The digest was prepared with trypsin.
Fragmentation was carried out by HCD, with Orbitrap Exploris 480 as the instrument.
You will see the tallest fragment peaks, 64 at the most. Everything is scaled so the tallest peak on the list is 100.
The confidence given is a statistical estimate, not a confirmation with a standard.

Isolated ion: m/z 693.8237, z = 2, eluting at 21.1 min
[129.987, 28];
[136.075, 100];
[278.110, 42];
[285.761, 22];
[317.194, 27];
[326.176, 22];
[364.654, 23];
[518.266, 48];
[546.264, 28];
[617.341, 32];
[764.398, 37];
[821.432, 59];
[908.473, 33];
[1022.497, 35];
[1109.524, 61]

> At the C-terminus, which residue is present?
R (arginine).

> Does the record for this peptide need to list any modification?
No modifications to list.

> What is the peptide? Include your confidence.
YNSNSGFVSNAAR (confident)

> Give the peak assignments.
136.075 → imm. Y
278.110 → b(2)
317.194 → y(3)
518.266 → y(5)
546.264 → y(11)-H2O++
617.341 → y(6)
764.398 → y(7)
821.432 → y(8)
908.473 → y(9)
1022.497 → y(10)
1109.524 → y(11)

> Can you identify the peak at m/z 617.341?
At m/z 617.341 the ion is y(6), which denotes the last 6 residues (VSNAAR), charge 1+.

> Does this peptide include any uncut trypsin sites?
No missed sites.

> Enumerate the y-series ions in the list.
y3, y5, y6, y7, y8, y9, y10 and y11.

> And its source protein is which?
Eukaryotic elongation factor 2 kinase (efk-1, O01991), residues 223 to 235.